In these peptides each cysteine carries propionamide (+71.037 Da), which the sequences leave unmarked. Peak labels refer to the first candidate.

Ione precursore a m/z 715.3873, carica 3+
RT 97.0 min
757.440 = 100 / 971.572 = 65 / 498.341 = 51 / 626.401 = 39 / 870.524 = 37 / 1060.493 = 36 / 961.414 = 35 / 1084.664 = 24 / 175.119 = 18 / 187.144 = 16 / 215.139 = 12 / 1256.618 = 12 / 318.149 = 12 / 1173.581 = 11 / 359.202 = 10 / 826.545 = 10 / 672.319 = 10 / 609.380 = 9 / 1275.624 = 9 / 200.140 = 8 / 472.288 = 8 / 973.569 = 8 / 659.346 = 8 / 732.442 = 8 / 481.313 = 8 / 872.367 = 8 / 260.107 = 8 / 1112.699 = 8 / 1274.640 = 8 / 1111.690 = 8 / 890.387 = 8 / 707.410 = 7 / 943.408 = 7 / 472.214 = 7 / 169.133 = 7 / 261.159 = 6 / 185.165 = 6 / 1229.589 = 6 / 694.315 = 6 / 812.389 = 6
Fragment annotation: 175.119 [y_1], 187.144 [int IT-CO], 200.140 [b_2], 215.139 [int IT], 260.107 [int MQ], 472.214 [b_9-H2O²⁺], 481.313 [y_4-NH3], 498.341 [y_4], 609.380 [y_5-NH3], 626.401 [y_5], 672.319 [b_6], 757.440 [y_6], 870.524 [y_7], 890.387 [b_8], 943.408 [b_9-H2O], 961.414 [b_9], 971.572 [y_8], 1060.493 [b_10], 1084.664 [y_9], 1173.581 [b_11], 1256.618 [b_12-H2O], 1274.640 [b_12]
Shortlist:
#1 AKDDLEMSAVITIMQPILR (99%)
Formula: C93H162N24O29S2
Theoretical neutral mass: 2143.1381 Da
Share of listed intensity explained: 79%
Bond coverage: 11 of 18
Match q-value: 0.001
Source protein: Inositol 1,4,5-trisphosphate-gated calcium channel ITPR1 (ITPR1, Q14643)
Location: 1961-1979
Protein's organism: Homo sapiens
Residues the ladder does not order: A1-K2, D3-E6, M7-S8, P16-L18

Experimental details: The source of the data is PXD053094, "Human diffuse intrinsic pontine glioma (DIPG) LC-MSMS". The biological source of the sample is Homo sapiens. The study examines how H3.3K27M oncohistones drive CREB5/ID1 expression to sustain stem-like states in diffuse intrinsic pontine glioma cells, and how CREB5 cooperates with BRG1. Flag-tag immunoprecipitation coupled with mass spectrometry was used to identify interaction partners of a Flag-tagged bait, compared with an empty-vector control. Whole-cell lysates of DIPG cells immunoprecipitated with anti-Flag affinity gel, eluates run on SDS-PAGE, Coomassie-stained bands excised, in-gel digested and analysed by LC-MS/MS on a Q Exactive HF; database search against human UniProt at 1% FDR. Experimental condition: material: anti-Flag immunoprecipitate from whole-cell lysate; extract: Flag affinity pull-down, SDS-PAGE gel bands. Protease: trypsin. Instrument: Q Exactive HF; fragmentation: HCD.